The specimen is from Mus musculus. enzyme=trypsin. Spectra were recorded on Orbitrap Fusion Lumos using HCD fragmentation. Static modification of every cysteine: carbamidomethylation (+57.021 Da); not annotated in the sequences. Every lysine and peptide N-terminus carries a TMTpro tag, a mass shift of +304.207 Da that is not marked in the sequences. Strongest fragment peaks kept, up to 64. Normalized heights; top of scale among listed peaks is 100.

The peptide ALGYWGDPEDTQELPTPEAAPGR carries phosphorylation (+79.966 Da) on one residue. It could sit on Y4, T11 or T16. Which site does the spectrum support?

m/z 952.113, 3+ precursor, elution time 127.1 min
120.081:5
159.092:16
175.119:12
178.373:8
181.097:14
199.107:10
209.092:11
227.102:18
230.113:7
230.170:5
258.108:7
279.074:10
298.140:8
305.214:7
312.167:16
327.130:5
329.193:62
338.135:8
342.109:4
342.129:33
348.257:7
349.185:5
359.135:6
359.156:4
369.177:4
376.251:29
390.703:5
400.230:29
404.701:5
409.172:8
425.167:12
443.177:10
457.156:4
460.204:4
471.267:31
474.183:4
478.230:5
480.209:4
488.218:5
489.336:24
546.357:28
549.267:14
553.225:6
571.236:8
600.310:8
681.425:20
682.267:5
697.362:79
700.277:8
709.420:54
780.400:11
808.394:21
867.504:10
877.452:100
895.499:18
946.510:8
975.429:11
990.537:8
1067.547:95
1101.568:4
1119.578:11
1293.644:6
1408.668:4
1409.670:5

A fit to y9++ at 488.218 and y9 at 975.429 is obtained with T16 and not with T11. Evidence: b4 at 709.420, b5 at 895.499 and b7 at 1067.547. Fits T16. Does not fit Y4. T16 bears the modification, and the peptide is ALGYWGDPEDTQELPT[Phospho]PEAAPGR.

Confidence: 99%
Identified fragments:
  159.092 immonium W
  175.119 y1
  199.107 internal-PE-CO
  209.092 internal-PE-H2O
  227.102 internal-PE
  230.113 internal-TQ
  258.108 internal-QE
  279.074 internal-PT[Phospho]
  298.140 internal-PEA
  305.214 cleaved tag
  312.167 y3-NH3
  329.193 y3
  342.129 internal-DPE
  348.257 a1
  349.185 y7++
  359.135 internal-WGD
  359.156 internal-TQE
  369.177 internal-PEAA
  376.251 b1
  390.703 y8-H3PO4++
  400.230 y4
  443.177 internal-PEDT
  457.156 internal-DPED
  471.267 y5
  474.183 internal-EDTQ
  488.218 y9++
  489.336 b2
  546.357 b3
  571.236 internal-PEDTQ
  600.310 y6
  681.425 a4
  697.362 y7
  700.277 internal-PEDTQE
  709.420 b4
  780.400 y8-H3PO4
  867.504 a5
  877.452 y9-H3PO4
  895.499 b5
  975.429 y9
  990.537 y10-H3PO4
  1067.547 b7
  1119.578 y11-H3PO4
  1293.644 b9
  1408.668 b10
  1409.670 b10 iso1